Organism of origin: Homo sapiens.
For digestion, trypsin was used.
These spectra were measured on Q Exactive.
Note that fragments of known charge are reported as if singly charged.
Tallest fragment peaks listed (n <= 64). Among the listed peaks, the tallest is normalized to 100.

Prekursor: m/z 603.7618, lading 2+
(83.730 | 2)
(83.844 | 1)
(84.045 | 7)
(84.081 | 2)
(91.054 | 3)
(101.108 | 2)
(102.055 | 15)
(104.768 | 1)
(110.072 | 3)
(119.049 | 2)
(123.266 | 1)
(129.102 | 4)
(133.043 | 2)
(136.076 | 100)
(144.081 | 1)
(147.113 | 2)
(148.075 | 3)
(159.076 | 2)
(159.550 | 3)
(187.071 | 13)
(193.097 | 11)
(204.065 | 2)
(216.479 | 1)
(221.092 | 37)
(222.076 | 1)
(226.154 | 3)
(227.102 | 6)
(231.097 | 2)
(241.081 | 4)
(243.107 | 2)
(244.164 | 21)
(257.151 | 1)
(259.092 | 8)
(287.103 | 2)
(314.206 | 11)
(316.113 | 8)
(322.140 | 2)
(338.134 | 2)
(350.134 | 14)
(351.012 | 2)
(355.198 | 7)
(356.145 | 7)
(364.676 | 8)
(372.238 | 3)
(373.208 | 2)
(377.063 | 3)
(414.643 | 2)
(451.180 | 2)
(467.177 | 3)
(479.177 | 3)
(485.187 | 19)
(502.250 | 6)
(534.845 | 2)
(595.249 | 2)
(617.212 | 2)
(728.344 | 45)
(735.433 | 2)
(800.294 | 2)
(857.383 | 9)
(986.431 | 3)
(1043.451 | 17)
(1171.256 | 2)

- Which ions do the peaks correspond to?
  y1 (147.113), y2 (244.164), y3 (373.208), y4 (502.250), y6 (728.344), y6(2+) (364.676), y7 (857.383), y8 (986.431), y9 (1043.451), b2 (221.092), b3 (350.134), b4 (479.177), y1-18 (129.102), y2-18 (226.154), y3-18 (355.198), a2 (193.097), a3 (322.140), a4 (451.180), precursor-17(2+) (595.249), internal GE-28 (159.076), internal GE (187.071), internal EP (227.102), internal EE-28 (231.097), internal EE-18 (241.081), internal EE (259.092), internal GEE (316.113), internal EEP-18 (338.134), internal EEP (356.145), internal EEPE (485.187), immonium E-18 (84.045), immonium K-17 (84.081), immonium K (101.108), immonium E (102.055), immonium Y (136.076)

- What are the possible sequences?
  YGEEPEEEPK
Probability correct: 0.99